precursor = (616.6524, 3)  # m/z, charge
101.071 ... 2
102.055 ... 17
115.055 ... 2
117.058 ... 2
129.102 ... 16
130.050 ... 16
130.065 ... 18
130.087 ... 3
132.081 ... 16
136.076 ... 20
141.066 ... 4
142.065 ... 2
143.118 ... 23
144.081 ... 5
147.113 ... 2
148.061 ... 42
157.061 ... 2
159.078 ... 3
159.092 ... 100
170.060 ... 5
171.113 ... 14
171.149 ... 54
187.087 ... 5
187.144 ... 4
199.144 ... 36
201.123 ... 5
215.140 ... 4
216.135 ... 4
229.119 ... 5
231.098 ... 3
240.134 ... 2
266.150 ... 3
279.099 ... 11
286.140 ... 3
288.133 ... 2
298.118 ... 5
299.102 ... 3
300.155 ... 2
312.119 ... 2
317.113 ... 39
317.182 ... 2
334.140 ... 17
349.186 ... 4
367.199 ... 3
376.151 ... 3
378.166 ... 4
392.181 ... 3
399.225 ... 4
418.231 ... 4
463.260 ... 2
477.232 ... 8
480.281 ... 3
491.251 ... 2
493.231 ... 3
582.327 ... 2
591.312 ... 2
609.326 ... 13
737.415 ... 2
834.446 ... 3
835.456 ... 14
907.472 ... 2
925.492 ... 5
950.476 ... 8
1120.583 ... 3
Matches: {"VVYDITSKPPATIEWE": "very likely, 90%"}
Modified residues: none; Molecular formula: C86H130N18O27; Monoisotopic mass: 1846.9353 Da; Precursor error: +0.0 ppm; Bonds covered: 4 of 15; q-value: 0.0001; Neutral mass: 1846.935 Da; Stretches of unproven order: Y3-D4, I5-E14
Peaks accounted for: 102.055 = imm(E), 130.050 = y1-H2O, 136.076 = imm(Y), 148.061 = y1, 159.092 = imm(W), 171.149 = a2, 187.144 = int. IT-CO, 199.144 = b2, 201.123 = int. DI-CO, 215.140 = int. IT, 216.135 = int. SK, 229.119 = int. DI, 266.150 = int. PPA, 279.099 = int. YD, 317.182 = int. TSK, 334.140 = y2, 367.199 = int. PPAT, 378.166 = int. VYD, 392.181 = int. YDI, 477.232 = b4, 480.281 = int. PPATI, 491.251 = int. VYDI, 493.231 = int. YDIT, 609.326 = int. PPATIE

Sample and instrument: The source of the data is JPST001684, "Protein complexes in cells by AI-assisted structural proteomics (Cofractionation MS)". The biological material was derived from Bacillus subtilis subsp. subtilis str. 168. Sample conditions: strain: 168. Digestion protease: trypsin. Tandem mass spectra were obtained on Q Exactive.